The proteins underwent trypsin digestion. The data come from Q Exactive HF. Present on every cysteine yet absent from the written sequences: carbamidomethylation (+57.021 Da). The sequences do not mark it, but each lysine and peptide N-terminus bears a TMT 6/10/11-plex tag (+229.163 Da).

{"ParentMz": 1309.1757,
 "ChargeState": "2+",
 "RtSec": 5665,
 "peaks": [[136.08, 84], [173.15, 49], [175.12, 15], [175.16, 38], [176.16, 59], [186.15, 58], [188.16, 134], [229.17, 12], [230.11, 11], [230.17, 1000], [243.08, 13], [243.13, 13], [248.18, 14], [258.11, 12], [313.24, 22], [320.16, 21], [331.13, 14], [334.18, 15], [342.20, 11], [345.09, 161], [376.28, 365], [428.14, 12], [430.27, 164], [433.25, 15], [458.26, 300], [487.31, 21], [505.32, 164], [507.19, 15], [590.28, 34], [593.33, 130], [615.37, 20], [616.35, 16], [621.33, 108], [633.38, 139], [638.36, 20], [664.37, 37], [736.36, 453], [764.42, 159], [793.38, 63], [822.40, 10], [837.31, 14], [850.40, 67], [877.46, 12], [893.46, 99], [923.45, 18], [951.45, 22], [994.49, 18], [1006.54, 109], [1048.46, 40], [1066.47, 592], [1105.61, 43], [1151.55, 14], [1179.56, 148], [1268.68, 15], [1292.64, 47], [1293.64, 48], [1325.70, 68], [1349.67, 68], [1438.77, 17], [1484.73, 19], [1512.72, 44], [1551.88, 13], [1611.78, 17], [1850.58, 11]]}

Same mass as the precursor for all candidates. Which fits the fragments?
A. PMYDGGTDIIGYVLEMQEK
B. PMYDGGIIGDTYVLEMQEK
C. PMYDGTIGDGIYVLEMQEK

Candidate A. b and y ions matched: 20 for A, 17 for B and 17 for C.

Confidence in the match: 99%
Fragment assignments:
376.28,y1
505.32,y2
633.38,y3
764.42,y4
893.46,y5
1006.54,y6
1105.61,y7
1268.68,y8
1325.70,y9
458.26,b2
621.33,b3
736.36,b4
793.38,b5
850.40,b6
951.45,b7
1066.47,b8
1179.56,b9
1292.64,b10
1349.67,b11
1512.72,b12
487.31,y2-H2O
615.37,y3-H2O
616.35,y3-NH3
1048.46,b8-H2O
430.27,a2
593.33,a3
822.40,a6
923.45,a7
1151.55,a9
1484.73,a12
230.11,int(QE-CO)
243.13,int(LE)
258.11,int(QE)
320.16,int(GYV)
331.13,int(DGGT)
334.18,int(IGY)
342.20,int(DII)
433.25,int(IGYV)
136.08,Imm-Y
230.17,tag ion
1293.64,b10 isotope